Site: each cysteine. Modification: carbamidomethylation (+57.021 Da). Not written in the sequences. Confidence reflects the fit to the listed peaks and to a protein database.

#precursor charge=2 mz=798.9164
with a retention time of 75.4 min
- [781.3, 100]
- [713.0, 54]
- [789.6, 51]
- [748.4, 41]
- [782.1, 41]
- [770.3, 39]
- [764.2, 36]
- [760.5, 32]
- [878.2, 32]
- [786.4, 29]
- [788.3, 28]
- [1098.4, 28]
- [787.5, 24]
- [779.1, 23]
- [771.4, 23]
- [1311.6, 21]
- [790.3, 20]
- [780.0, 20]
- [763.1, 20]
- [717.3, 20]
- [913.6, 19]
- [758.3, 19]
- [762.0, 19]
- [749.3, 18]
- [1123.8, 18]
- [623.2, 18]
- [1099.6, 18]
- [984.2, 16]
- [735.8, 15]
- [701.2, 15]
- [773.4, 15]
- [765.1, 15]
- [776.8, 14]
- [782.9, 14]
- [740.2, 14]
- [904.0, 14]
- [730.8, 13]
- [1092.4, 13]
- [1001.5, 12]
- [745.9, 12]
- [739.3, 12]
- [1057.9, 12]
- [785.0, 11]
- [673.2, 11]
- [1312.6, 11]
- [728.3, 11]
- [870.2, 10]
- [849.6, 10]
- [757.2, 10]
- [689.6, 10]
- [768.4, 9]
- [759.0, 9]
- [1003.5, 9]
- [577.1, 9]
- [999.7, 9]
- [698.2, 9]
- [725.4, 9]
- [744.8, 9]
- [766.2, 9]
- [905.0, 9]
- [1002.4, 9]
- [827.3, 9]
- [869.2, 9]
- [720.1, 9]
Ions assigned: y5 at 623.2, y6 at 770.3, y9 at 1098.4, y11 at 1311.6, y12²⁺ at 713.0, y13²⁺ at 748.4, b7 at 728.3, b8 at 827.3, prec-H2O²⁺ at 789.6, y6 isotope at 771.4, y9 isotope at 1099.6, y11 isotope at 1312.6
Shortlist:
  TAINVNDVFYEIAK (confidence 50%)
  TAINVNDVFYELAK (confidence 50%)

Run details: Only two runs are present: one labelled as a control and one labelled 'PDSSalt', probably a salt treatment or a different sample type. Digested with trypsin. How were the ions fragmented? By CID. Low-resolution MS/MS; allow 0.5 m/z on fragment masses.